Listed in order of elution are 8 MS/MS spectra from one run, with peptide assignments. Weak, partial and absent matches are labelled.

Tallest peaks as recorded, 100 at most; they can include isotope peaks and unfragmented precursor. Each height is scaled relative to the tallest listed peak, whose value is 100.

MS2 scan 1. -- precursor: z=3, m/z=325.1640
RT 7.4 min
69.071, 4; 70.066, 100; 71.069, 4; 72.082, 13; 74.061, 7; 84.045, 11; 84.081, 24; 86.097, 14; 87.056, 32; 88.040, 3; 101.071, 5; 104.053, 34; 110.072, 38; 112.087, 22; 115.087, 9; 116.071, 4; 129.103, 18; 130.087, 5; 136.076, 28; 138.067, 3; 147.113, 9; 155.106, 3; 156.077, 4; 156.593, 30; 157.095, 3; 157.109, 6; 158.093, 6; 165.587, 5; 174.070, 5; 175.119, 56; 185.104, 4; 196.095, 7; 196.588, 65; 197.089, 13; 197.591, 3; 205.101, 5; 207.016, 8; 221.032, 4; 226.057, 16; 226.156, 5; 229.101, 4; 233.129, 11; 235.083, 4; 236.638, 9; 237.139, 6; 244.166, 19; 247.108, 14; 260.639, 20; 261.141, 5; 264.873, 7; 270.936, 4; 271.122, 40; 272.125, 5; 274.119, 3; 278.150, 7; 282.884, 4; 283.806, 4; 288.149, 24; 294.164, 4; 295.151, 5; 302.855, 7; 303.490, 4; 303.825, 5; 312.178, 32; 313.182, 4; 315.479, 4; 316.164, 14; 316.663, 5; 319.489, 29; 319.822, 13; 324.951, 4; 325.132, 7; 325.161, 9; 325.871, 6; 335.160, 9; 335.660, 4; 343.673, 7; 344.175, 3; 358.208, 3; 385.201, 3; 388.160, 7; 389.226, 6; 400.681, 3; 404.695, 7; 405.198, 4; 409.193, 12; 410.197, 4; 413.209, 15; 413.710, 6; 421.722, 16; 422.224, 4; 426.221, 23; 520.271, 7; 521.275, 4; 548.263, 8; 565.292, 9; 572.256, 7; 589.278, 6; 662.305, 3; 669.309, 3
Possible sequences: {"MRPYNHR": 0.99}
Bond coverage: 6 of 6
Protein's organism: Homo sapiens
Labelled peaks: immonium P at 70.07, immonium P iso1 at 71.07, immonium N at 87.06, immonium M at 104.05, immonium H at 110.07, immonium R-NH3 at 112.09, immonium Y at 136.08, y2++ at 156.59, y2++ iso1 at 157.10, y1-H2O at 157.11, y1-NH3 at 158.09, y1 at 175.12, y3-NH3++ at 205.10, b2-NH3 at 271.12, b2-NH3 iso1 at 272.13, b2 at 288.15, y4++ at 295.15, y2 at 312.18, y2 iso1 at 313.18, precursor-NH3+++ at 319.49, precursor-NH3+++ iso1 at 319.82, y5-NH3++ at 335.16, y5-NH3++ iso1 at 335.66, y5++ at 343.67, y5++ iso1 at 344.18, b3 at 385.20, y3-NH3 at 409.19, y3-NH3 iso1 at 410.20, y6-NH3++ at 413.21, y6-NH3++ iso1 at 413.71, y6++ at 421.72, y6++ iso1 at 422.22, y3 at 426.22, a4 at 520.27, a4 iso1 at 521.28, b4 at 548.26, y4-NH3 at 572.26, y4 at 589.28, b5 at 662.31, y5-NH3 at 669.31

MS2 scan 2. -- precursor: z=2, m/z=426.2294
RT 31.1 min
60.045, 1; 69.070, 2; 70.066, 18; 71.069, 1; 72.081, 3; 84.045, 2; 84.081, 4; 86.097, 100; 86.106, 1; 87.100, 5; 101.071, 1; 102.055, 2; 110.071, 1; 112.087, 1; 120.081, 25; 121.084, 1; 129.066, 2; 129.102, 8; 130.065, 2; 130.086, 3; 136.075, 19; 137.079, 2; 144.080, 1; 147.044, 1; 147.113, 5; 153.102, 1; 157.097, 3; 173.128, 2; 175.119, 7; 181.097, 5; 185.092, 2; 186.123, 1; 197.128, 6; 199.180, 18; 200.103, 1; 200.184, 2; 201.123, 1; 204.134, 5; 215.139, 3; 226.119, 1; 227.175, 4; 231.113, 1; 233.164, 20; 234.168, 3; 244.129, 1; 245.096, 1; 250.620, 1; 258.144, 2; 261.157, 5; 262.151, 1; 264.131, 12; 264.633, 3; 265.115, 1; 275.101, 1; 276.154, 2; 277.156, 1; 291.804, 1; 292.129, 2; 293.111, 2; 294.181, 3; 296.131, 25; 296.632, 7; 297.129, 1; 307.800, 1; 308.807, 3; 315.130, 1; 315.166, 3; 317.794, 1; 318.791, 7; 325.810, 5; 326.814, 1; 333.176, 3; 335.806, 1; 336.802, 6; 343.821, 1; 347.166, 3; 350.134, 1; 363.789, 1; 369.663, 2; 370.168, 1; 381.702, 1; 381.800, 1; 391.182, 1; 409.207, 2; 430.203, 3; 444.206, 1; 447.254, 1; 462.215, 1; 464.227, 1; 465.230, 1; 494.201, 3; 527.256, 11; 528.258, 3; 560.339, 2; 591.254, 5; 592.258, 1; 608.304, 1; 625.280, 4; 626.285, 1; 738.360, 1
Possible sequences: {"LLYEEGK": 0.98}
Bond coverage: 6 of 6
Protein's organism: Homo sapiens
Labelled peaks: immonium E-H2O at 84.05, immonium K-NH3 at 84.08, immonium L/I at 86.10, immonium L/I iso1 at 87.10, immonium E at 102.06, y1-H2O at 129.10, y1-NH3 at 130.09, immonium Y at 136.08, immonium Y iso1 at 137.08, y1 at 147.11, y2-H2O at 186.12, a2 at 199.18, a2 iso1 at 200.18, y2 at 204.13, b2 at 227.18, int. YE-CO at 265.12, int. YE-H2O at 275.10, int. LY at 277.16, int. YE at 293.11, y3-H2O at 315.17, y3 at 333.18, y4-H2O at 444.21, y4 at 462.22, y5 at 625.28, y5 iso1 at 626.29, y6 at 738.36

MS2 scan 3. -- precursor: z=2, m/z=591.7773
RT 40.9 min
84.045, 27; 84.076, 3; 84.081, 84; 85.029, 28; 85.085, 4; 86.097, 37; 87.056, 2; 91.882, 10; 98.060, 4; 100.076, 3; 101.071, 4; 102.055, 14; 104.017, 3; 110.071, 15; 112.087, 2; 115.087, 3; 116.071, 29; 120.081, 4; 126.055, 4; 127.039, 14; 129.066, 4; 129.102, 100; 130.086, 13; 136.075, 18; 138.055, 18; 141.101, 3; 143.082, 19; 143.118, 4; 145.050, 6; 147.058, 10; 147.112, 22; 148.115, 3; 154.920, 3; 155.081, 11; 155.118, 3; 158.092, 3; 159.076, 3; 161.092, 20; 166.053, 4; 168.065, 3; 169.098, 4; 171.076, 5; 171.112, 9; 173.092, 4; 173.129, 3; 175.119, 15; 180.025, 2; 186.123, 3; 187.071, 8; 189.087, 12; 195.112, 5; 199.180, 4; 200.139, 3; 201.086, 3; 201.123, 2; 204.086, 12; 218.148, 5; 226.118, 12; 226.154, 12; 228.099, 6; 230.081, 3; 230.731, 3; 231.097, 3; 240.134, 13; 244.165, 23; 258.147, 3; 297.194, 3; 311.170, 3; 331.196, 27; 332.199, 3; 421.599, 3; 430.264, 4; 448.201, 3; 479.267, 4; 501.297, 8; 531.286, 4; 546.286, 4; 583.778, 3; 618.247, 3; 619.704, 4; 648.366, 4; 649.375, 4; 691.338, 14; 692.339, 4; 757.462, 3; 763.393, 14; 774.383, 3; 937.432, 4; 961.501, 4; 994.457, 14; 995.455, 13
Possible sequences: {"STGC[+71.0371]DFAVSPK": 0.99}
Bond coverage: 9 of 10
Protein's organism: Homo sapiens
Labelled peaks: immonium K-NH3 at 84.08, immonium K-NH3 iso1 at 85.09, immonium F at 120.08, y1-H2O at 129.10, y1-NH3 at 130.09, y1 at 147.11, y1 iso1 at 148.12, a2 at 161.09, b2-H2O at 171.08, b2 at 189.09, y2-H2O at 226.15, b3-H2O at 228.10, y2 at 244.17, y3 at 331.20, y3 iso1 at 332.20, y4 at 430.26, y5 at 501.30, y6 at 648.37, y7 at 763.39, y8 at 937.43, y9 at 994.46, y9 iso1 at 995.46

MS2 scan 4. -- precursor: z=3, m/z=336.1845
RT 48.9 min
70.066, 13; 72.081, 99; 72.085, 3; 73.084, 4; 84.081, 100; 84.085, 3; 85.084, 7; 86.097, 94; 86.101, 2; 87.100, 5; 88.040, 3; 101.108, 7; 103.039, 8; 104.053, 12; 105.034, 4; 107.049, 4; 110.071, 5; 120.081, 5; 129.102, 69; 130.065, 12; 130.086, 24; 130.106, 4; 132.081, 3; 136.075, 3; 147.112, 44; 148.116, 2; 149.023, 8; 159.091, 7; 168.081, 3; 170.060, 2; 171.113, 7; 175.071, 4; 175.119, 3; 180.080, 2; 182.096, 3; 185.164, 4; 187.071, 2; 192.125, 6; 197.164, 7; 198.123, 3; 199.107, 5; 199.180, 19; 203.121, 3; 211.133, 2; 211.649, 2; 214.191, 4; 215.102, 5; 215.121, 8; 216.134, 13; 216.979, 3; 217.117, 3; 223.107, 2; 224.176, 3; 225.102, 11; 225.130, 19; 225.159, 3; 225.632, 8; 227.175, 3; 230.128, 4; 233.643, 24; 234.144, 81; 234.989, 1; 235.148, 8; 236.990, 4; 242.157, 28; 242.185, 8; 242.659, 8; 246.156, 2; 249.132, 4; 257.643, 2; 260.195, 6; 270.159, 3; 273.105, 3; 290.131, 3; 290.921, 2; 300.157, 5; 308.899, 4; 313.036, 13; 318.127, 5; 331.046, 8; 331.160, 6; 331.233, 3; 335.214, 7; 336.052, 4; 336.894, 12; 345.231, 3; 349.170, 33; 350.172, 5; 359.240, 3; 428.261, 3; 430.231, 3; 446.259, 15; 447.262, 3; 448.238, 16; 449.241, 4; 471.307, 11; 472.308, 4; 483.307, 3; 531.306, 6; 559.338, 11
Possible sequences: {"KIWMVDSK": 0.99}
Bond coverage: 6 of 7
Protein's organism: Homo sapiens
Labelled peaks: immonium V at 72.08, immonium V iso1 at 73.08, immonium K-NH3 at 84.08, immonium K-NH3 iso1 at 85.08, immonium L/I at 86.10, immonium L/I iso1 at 87.10, immonium D at 88.04, a1 at 101.11, immonium M at 104.05, y1-H2O at 129.10, y1-NH3 at 130.09, y1-H2O iso1 at 130.11, y1 at 147.11, y1 iso1 at 148.12, immonium W at 159.09, a2 at 214.19, int. VD at 215.10, y2-H2O at 216.13, y2-NH3 at 217.12, b2-H2O at 224.18, b2-NH3 at 225.16, y2 at 234.14, y2 iso1 at 235.15, b2 at 242.19, int. WM-CO at 290.13, int. WM at 318.13, y3-H2O at 331.16, y3 at 349.17, y3 iso1 at 350.17, b3 at 428.26, y4-H2O at 430.23, y4 at 448.24, y4 iso1 at 449.24

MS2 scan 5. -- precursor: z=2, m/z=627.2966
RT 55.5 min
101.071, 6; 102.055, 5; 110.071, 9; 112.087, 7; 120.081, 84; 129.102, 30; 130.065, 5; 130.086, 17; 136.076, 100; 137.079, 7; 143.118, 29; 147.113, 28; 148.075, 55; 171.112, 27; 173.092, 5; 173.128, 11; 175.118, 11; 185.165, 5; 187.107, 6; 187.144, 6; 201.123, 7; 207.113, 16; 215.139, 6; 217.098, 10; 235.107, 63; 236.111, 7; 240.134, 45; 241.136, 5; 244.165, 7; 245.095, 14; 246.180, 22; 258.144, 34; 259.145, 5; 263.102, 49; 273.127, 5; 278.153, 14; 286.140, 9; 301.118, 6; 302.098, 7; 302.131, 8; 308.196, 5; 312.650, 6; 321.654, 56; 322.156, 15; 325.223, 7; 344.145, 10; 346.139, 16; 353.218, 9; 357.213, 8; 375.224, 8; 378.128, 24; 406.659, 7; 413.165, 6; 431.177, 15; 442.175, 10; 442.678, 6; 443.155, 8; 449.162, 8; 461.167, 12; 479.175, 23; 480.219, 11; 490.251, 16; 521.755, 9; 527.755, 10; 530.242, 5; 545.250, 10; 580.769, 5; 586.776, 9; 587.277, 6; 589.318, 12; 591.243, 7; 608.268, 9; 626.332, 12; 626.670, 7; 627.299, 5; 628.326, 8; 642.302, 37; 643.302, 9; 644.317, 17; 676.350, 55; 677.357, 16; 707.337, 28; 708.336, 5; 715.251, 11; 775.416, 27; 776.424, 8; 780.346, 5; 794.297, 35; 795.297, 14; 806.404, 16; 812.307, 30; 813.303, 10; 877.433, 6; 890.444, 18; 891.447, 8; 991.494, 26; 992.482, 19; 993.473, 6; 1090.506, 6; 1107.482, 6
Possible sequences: {"FTDDPC[+71.0371]FLPK": 0.45, "FDTDPC[+71.0371]FLPK": 0.45}
Labelled peaks for the first candidate: immonium F at 120.08, y1-H2O at 129.10, y1-NH3 at 130.09, y1 at 147.11, y2 at 244.17, b3-H2O at 346.14, b4-H2O at 461.17, b4 at 479.18, y9-NH3++ at 545.25, precursor++ at 627.30, y6 at 775.42, y6 iso1 at 776.42, y7 at 890.44, y7 iso1 at 891.45, b9 at 1107.48
Likely interfering peptide: FDDAVVQSDMK (2+, m/z 627.79): b2 at 263.10, y2 at 278.15, b3 at 378.13, y5 at 608.27, y6 at 707.34, y7 at 806.40

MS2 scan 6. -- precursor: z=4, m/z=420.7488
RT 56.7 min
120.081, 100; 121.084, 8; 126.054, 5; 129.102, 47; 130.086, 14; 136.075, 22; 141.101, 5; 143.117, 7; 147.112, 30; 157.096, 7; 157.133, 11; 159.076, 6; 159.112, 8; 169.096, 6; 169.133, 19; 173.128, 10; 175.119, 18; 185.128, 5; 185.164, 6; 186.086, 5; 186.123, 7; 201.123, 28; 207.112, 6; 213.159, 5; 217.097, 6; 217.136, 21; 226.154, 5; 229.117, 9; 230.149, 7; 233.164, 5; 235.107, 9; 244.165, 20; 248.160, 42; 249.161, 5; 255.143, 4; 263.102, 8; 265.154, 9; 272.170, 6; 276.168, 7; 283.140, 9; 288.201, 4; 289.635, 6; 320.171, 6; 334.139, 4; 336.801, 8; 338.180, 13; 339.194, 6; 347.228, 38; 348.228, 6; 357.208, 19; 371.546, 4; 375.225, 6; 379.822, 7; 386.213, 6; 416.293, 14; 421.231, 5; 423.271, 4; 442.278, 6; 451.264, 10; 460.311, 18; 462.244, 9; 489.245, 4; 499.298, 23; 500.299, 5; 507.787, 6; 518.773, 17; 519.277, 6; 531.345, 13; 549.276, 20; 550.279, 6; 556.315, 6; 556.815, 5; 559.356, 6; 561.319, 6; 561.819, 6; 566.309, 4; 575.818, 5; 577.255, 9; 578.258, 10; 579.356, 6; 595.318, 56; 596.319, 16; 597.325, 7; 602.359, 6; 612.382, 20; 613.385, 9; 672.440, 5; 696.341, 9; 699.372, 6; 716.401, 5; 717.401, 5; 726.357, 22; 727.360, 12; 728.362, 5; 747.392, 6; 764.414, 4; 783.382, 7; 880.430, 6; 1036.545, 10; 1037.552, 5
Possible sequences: {"LSHLKPSSEGLAIVTK": 0.99}
Bond coverage: 10 of 15
Protein's organism: Homo sapiens
Labelled peaks: y1-H2O at 129.10, y1-NH3 at 130.09, y1 at 147.11, a2 at 173.13, b2 at 201.12, y2-H2O at 230.15, y2 at 248.16, y2 iso1 at 249.16, b3-H2O at 320.17, b3 at 338.18, y3 at 347.23, y3 iso1 at 348.23, a4 at 423.27, b4 at 451.26, y4 at 460.31, b10++ at 518.77, b10++ iso1 at 519.28, y5 at 531.35, b11-H2O++ at 566.31, b5 at 579.36, b10 at 1036.55, b10 iso1 at 1037.55

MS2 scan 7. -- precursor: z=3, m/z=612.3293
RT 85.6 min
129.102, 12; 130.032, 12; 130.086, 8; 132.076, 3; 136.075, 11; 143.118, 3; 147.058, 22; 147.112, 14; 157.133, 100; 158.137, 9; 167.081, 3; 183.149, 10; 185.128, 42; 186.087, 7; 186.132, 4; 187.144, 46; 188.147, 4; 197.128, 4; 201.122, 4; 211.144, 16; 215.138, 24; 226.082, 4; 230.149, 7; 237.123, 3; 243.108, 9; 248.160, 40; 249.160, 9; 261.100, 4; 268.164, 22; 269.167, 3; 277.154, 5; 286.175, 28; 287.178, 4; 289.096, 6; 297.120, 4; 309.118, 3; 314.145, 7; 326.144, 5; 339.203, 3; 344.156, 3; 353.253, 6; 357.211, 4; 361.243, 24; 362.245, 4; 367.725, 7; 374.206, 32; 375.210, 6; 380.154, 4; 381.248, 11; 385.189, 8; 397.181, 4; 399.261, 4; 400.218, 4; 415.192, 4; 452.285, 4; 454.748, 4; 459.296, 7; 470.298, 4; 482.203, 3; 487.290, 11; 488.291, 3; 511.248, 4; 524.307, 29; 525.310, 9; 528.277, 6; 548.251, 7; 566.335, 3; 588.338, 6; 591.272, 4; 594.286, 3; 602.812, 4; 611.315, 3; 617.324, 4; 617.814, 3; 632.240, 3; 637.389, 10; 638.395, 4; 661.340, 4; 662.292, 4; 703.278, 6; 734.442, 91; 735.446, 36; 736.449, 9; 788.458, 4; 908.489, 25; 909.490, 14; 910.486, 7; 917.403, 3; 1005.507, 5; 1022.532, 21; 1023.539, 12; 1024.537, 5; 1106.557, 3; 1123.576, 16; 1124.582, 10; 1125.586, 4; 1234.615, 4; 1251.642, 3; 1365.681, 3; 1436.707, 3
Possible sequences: {"AITIANQTNC[+71.0371]PLYITK": 0.99}
Bond coverage: 14 of 15
Protein's organism: Homo sapiens
Labelled peaks: y1-H2O at 129.10, y1-NH3 at 130.09, immonium Y at 136.08, y1 at 147.11, a2 at 157.13, a2 iso1 at 158.14, int. PL-CO at 183.15, b2 at 185.13, int. AN at 186.09, b2 iso1 at 186.13, int. IT-CO at 187.14, int. IT-CO iso1 at 188.15, int. IT-H2O at 197.13, int. PL at 211.14, int. IT at 215.14, y2-H2O at 230.15, int. NQ at 243.11, y2 at 248.16, int. LY-CO at 249.16, int. NC[+71.0371]-CO at 261.10, b3-H2O at 268.16, b3-H2O iso1 at 269.17, int. LY at 277.15, b3 at 286.18, b3 iso1 at 287.18, int. NC[+71.0371] at 289.10, int. ANQ at 314.15, int. NQT-H2O at 326.14, int. NQT at 344.16, y3 at 361.24, y3 iso1 at 362.25, y6++ at 367.73, int. PLY at 374.21, int. PLY iso1 at 375.21, b4-H2O at 381.25, int. C[+71.0371]PL at 385.19, b4 at 399.26, int. TIAN at 400.22, int. ANQT at 415.19, b5-H2O at 452.29, y7++ at 454.75, b5 at 470.30, int. PLYI at 487.29, int. PLYI iso1 at 488.29, y4 at 524.31, y4 iso1 at 525.31, int. C[+71.0371]PLY at 548.25, int. PLYIT at 588.34, y10-NH3++ at 617.81, y5 at 637.39, y5 iso1 at 638.40, y6 at 734.44, y6 iso1 at 735.45, y6 iso2 at 736.45, y7 at 908.49, y7 iso1 at 909.49, y7 iso2 at 910.49, y8-NH3 at 1005.51, y8 at 1022.53, y8 iso1 at 1023.54, y8 iso2 at 1024.54, y9-NH3 at 1106.56, y9 at 1123.58, y9 iso1 at 1124.58, y9 iso2 at 1125.59, y10-NH3 at 1234.62, y10 at 1251.64, y11 at 1365.68, y12 at 1436.71

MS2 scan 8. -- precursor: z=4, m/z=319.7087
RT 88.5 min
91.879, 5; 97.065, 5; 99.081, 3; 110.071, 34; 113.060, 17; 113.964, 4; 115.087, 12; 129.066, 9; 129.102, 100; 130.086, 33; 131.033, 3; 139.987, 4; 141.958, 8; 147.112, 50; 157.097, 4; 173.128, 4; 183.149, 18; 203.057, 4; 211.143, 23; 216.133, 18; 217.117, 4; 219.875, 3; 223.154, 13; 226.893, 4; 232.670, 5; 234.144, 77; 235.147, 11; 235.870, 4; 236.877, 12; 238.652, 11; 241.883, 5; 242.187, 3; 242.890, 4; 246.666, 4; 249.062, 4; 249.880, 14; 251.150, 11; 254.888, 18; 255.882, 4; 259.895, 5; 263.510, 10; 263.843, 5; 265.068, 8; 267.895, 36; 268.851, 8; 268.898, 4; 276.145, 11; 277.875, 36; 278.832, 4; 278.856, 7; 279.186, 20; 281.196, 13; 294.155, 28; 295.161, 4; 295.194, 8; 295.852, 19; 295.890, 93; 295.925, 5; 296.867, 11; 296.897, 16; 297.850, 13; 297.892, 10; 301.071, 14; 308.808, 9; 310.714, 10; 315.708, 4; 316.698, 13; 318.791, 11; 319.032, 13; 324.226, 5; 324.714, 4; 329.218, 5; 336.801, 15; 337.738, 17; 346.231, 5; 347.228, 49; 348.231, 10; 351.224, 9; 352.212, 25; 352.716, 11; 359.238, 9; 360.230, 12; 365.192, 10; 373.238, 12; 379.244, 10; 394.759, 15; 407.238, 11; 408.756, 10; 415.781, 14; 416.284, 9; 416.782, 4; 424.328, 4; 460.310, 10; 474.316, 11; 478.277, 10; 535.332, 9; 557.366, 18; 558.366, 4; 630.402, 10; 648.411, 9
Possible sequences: {"AGVHIKLPLLSK": 0.99}
Bond coverage: 8 of 11
Protein's organism: Homo sapiens
Labelled peaks: immonium H at 110.07, b2 at 129.07, y1-H2O at 129.10, y1-NH3 at 130.09, y1 at 147.11, y2-H2O at 216.13, y2-NH3 at 217.12, y2 at 234.14, y2 iso1 at 235.15, y5++ at 279.19, int. GVH at 294.16, int. GVH iso1 at 295.16, int. LPL at 324.23, y3-H2O at 329.22, y3 at 347.23, y3 iso1 at 348.23, b7-H2O++ at 351.22, b7++ at 360.23, b4 at 365.19, int. HIK at 379.24, int. GVHI at 407.24, b8++ at 408.76, y4 at 460.31, b5 at 478.28, y5 at 557.37, y5 iso1 at 558.37

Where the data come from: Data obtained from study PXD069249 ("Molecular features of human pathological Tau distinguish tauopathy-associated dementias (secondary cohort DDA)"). The sample was sourced from Homo sapiens. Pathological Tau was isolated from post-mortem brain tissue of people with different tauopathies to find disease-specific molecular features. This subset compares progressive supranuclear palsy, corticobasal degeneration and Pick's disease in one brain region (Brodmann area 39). The sample: material: brain tissue, Brodmann area 39; extract: sarkosyl-insoluble fraction; clinical group: corticobasal degeneration. Proteolytic enzyme: trypsin. Note that the data were acquired on Q Exactive HF with HCD fragmentation.